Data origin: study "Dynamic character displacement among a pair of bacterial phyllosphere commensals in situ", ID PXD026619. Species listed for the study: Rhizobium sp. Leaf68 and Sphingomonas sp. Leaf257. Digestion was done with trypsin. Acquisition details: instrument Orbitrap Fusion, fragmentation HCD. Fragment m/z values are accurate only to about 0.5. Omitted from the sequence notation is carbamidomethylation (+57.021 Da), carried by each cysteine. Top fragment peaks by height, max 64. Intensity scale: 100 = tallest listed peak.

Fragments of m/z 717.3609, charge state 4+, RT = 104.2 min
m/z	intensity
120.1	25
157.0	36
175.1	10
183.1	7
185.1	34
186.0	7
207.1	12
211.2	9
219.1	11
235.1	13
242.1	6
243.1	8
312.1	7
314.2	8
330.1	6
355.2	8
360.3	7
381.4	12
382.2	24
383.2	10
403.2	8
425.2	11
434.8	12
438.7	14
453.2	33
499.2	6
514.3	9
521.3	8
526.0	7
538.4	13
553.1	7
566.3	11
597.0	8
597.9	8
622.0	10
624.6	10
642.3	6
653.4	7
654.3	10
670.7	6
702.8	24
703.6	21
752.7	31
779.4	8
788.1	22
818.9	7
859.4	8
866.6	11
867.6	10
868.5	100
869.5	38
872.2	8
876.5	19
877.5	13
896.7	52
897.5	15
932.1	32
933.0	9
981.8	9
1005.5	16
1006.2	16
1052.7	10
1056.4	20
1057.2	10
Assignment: ALEEALETFAGCAVVISHDRFFLDR (confident)
Theoretical neutral mass: 2865.4120 Da; Share of listed intensity explained: 39%; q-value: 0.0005; Neutral mass: 2865.414 Da; Order not fixed by the main ion series: A1-L2, E4-A5, L6-E7, G11-C12, S17-F22, L23-D24
Peak assignments: 120.1: imm. F; 157.0: a2 or y1-18; 175.1: y1; 185.1: b2; 314.2: b3; 403.2: y3; 425.2: b4-18; 514.3: b5; 526.0: y13^3+; 597.0: y9^2+; 622.0: y16^3+; 653.4: y10^2+; 670.7: y17^3+; 702.8: y11^2+; 752.7: y12^2+; 788.1: y13^2+; 896.7: y15^2+; 932.1: y16^2+; 1005.5: y17^2+; 1056.4: y18^2+